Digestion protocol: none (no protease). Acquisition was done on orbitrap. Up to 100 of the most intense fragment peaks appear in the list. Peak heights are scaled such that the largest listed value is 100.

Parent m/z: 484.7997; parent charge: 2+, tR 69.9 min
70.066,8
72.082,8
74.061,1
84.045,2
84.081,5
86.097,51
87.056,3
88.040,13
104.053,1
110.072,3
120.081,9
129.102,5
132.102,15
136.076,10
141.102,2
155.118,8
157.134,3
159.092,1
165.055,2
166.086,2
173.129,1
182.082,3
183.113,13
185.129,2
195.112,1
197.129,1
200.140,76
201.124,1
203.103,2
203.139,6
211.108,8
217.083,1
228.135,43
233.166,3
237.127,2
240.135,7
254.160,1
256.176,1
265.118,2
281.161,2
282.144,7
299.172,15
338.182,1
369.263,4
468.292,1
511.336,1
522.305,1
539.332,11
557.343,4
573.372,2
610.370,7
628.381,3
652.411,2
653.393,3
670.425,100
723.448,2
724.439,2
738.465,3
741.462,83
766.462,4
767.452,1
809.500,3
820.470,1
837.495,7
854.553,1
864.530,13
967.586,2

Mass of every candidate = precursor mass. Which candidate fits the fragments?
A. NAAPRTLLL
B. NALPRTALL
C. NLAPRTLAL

Answer: C
How many b and y ions does each candidate match? 3 for A, 6 for B and 10 for C.

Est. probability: 0.98
Peak annotations: 70.066 = immonium P | 74.061 = immonium T | 86.097 = immonium L/I | 87.056 = a1 | 132.102 = y1 | 185.129 = y2-H2O | 200.140 = a2 | 203.139 = y2 | 211.108 = b2-NH3 | 228.135 = b2 | 254.160 = int. PR | 281.161 = b3-H2O | 282.144 = b3-NH3 | 299.172 = b3 | 468.292 = int. PRTL | 539.332 = int. PRTLA | 573.372 = y5 | 652.411 = y6-H2O | 653.393 = y6-NH3 | 670.425 = y6 | 723.448 = y7-H2O | 724.439 = y7-NH3 | 738.465 = a7 | 741.462 = y7 | 766.462 = b7 | 809.500 = a8 | 820.470 = b8-NH3 | 837.495 = b8 | 854.553 = y8